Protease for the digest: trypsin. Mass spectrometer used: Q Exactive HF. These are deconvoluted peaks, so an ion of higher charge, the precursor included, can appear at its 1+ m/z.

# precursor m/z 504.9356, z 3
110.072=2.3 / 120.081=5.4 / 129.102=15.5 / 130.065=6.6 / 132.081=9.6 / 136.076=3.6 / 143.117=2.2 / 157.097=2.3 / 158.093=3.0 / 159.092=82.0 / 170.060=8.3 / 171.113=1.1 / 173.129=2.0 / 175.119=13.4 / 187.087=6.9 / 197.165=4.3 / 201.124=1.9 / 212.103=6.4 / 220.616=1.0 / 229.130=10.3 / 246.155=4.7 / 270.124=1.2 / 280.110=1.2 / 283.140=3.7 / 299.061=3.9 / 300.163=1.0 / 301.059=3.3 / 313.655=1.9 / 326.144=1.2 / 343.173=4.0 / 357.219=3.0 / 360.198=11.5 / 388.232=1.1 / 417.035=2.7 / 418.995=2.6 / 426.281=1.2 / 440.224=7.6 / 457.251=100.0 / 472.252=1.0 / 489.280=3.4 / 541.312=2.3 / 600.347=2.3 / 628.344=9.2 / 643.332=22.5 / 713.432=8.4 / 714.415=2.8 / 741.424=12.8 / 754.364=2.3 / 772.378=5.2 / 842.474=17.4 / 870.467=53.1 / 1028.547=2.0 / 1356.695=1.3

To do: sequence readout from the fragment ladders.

The precursor at m/z 504.9356 with charge 3+ has a neutral mass of 1511.785 Da.

y series, C-terminal end first, starting from the mass of water plus a proton (19.018):
y1 175.119: +156.101 = R
y2 246.155: +71.036 = A
y3 360.198: +114.043 = N
y4 457.251: +97.053 = P
y5 643.332: +186.081 = W
y6 772.378: +129.046 = E
y 1356.695: +584.317 = a gap of unknown composition
Remainder from the last y ion to MH+: 156.10 = a gap that may be R, or G + V (this step gives no order)

In the b series, reading runs from the N-terminus and begins at a proton (1.007):
b 157.097: +156.090 = a gap that may be R, or G + V (this step gives no order)
b 426.281: +269.184 = a gap that may be L/I + R (this step gives no order)
b 541.312: +115.031 = D
b 628.344: +87.032 = S
b 741.424: +113.080 = L/I
b 870.467: +129.043 = E

Putting the steps together: [156.090][269.184]DSLEWPNAR. This is not a full sequence. L stands for leucine or isoleucine, which have the same mass.

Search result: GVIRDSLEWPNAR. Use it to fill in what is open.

156.090 Da is GV, whose residues add up to 156.090.
269.184 Da is IR, whose residues add up to 269.185.
The peptide's calculated mass is 1511.784 Da.

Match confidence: firm
Labelled peaks: 129.102 a2; 157.097 b2; 158.093 y1-NH3; 159.092 immonium W; 173.129 internal SL-CO; 175.119 y1; 201.124 internal SL; 212.103 internal PN; 220.616 y4-NH3²⁺; 229.130 y4²⁺; 246.155 y2; 283.140 internal PNA; 313.655 y5-NH3²⁺; 343.173 y3-NH3; 360.198 y3; 426.281 b4; 440.224 y4-NH3; 457.251 y4; 472.252 internal IRDS; 541.312 b5; 600.347 a6; 628.344 b6; 643.332 y5; 713.432 a7; 741.424 b7; 754.364 y6-H2O; 772.378 y6; 842.474 a8; 870.467 b8; 1356.695 y11